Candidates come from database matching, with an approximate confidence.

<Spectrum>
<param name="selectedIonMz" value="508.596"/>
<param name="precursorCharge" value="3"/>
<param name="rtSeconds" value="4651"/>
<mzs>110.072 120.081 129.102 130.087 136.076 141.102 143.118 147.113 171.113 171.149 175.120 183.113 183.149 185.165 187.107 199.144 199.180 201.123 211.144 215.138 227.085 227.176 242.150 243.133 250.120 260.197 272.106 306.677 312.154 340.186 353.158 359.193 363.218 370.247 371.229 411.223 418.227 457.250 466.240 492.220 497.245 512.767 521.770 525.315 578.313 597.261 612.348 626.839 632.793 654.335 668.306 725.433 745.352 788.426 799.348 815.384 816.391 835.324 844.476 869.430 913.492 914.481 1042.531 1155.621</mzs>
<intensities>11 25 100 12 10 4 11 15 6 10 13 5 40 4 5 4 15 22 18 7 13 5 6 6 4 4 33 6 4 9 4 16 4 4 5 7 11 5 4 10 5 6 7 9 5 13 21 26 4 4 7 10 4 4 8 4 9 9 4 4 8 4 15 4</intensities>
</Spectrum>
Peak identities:
  110.072 imm H
  129.102 y1-H2O
  130.087 y1-NH3
  147.113 y1
  260.197 y2
  272.106 b2
  306.677 y5++
  340.186 internal PIE
  353.158 internal SHQ
  363.218 y6++
  370.247 y3-H2O
  371.229 y3-NH3
  418.227 y11+++
  457.250 y8++
  466.240 internal LSHQ
  512.767 y9-H2O++
  521.770 y9++
  525.315 y4
  578.313 y10++
  612.348 y5
  626.839 y11++
  632.793 b11++
  668.306 b6
  725.433 y6
  799.348 b7
  913.492 y8
  1042.531 y9
  1155.621 y10
Peptide: C(pyrocam)KPIEGMLSHQLK, probability 0.75

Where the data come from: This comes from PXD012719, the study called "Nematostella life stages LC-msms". Taxon: Nematostella vectensis. Proteins were subjected to digestion with trypsin. Acquisition details: instrument Q Exactive, fragmentation HCD.